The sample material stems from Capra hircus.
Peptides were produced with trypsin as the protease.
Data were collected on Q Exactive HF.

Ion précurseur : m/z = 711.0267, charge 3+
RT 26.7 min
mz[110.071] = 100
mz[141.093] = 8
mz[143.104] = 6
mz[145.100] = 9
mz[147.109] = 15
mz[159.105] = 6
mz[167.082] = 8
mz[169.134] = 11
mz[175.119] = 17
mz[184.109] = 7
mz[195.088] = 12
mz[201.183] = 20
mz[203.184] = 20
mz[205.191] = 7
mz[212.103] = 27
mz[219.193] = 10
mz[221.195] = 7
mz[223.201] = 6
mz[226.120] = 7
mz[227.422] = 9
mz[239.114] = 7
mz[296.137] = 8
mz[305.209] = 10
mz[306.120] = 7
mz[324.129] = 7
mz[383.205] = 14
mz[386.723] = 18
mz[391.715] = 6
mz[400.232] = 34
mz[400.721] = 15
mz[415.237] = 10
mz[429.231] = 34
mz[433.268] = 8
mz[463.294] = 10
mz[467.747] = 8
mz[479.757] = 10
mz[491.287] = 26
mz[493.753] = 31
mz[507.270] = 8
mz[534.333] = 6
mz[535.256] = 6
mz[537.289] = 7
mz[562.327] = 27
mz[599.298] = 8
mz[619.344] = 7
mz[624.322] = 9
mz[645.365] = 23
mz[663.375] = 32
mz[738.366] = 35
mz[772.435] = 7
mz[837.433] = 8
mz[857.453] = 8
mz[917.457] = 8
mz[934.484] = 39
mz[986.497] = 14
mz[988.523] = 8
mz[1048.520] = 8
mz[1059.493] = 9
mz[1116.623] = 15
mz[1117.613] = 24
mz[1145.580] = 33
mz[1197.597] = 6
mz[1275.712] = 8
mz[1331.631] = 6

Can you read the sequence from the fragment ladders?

Taking the precursor at m/z 711.0267 with its charge of 3+, we get a neutral mass of 2130.058 Da.

y series, read from the C-terminus, starting from water plus a proton (19.018):
y1 175.119: +156.101 = R
y3 400.232: +225.113 = a gap that could be P + Q
y4 537.289: +137.057 = H
y5 624.322: +87.033 = S
y6 738.366: +114.044 = N
y7 837.433: +99.067 = V
y8 934.484: +97.051 = P
y9 1048.520: +114.036 = N
y10 1145.580: +97.060 = P
y12 1331.631: +186.051 = a gap that could be A + D, or E + G
Step from the final y ion to the whole peptide (MH+): 799.43 = residues left unassigned

The b ladder begins at 1.007 (a proton) and is read from the N-terminus:
b1 491.287: +490.280 = W with the terminal +304.21
b2 562.327: +71.040 = A
b3 663.375: +101.048 = T
b5 857.453: +194.078 = a gap that could be G + H
b6 986.497: +129.044 = E
b8 1197.597: +211.100 = a gap that could be N + P

b 663.375 plus y 1331.631 differs from the neutral mass plus two protons by 137.07 = H
b 857.453 plus y 1331.631 differs from the neutral mass plus two protons by 57.01 = G

Combined: [iTRAQ8plex]-WATHGEPNPVNSH[gap 225.113]R. These steps give only the mass of each gap.

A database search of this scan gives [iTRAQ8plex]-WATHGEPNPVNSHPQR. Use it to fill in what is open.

PQ accounts for the 225.113 gap (calc. 225.111).
Its calculated mass is 2130.066 Da, and the precursor gives 2130.058.

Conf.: high, 99%
Peaks accounted for: imm. H (110.07), y8 (934.48), y6 (738.37), y3 (400.23), b5(2+) (429.23), y10 (1145.58), b3 (663.38), b6(2+) (493.75), int PN (212.10), b2 (562.33), b1 (491.29), b3-H2O (645.37), y1 (175.12), b4(2+) (400.72), y3-NH3 (383.21), b6 (986.50), int HG (195.09), a1 (463.29), y5 (624.32), b5 (857.45), int THG (296.14), b8(2+) (599.30), y7 (837.43), y8(2+) (467.75), y9 (1048.52), y8-NH3 (917.46), y4 (537.29), int PQ (226.12), int PN-CO (184.11), int HGE (324.13), int HGE-H2O (306.12), int TH (239.11), a2 (534.33), b4-H2O(2+) (391.72), y12 (1331.63), b8 (1197.60)